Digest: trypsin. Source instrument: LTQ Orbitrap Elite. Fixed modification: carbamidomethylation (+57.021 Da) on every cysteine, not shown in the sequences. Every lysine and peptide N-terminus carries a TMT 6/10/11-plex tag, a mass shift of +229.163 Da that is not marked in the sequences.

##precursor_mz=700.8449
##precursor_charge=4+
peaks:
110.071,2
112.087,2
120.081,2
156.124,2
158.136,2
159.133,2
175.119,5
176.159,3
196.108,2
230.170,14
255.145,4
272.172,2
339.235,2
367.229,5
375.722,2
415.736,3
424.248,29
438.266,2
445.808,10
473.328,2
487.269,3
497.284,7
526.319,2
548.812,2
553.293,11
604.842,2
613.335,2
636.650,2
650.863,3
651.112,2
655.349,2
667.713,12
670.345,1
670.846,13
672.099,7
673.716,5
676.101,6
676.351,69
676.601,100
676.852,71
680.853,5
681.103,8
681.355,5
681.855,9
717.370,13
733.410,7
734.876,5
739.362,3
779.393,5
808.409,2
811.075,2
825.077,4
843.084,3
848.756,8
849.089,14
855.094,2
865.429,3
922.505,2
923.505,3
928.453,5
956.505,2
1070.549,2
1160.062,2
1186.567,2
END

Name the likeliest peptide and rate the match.
1. HADGEKEDQFNGS[Phospho]PPRPQPR 99%

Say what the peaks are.
y1 = 175.119 | y2 = 272.172 | y4 = 497.284 | y6²⁺ = 375.722 | y7²⁺ = 424.248 | b1 = 367.229 | b2 = 438.266 | b3 = 553.293 | b5 = 739.362 | b6²⁺ = 548.812 | b7²⁺ = 613.335 | b8²⁺ = 670.846 | b9²⁺ = 734.876 | b10²⁺ = 808.409 | b11²⁺ = 865.429 | y2-NH3 = 255.145 | y6-NH3 = 733.410 | y7-NH3²⁺ = 415.736 | y9-H3PO4²⁺ = 487.269 | y12-H3PO4²⁺ = 681.855 | b13-H3PO4²⁺ = 928.453 | a1 = 339.235 | prec-H3PO4⁴⁺ = 676.351 | Imm-H = 110.071 | Imm-R-NH3 = 112.087 | Imm-F = 120.081 | tag ion = 230.170 | prec-H3PO4⁴⁺ iso1 = 676.601 | prec-H3PO4⁴⁺ iso2 = 676.852

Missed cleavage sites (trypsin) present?
The peptide has 1, after K6.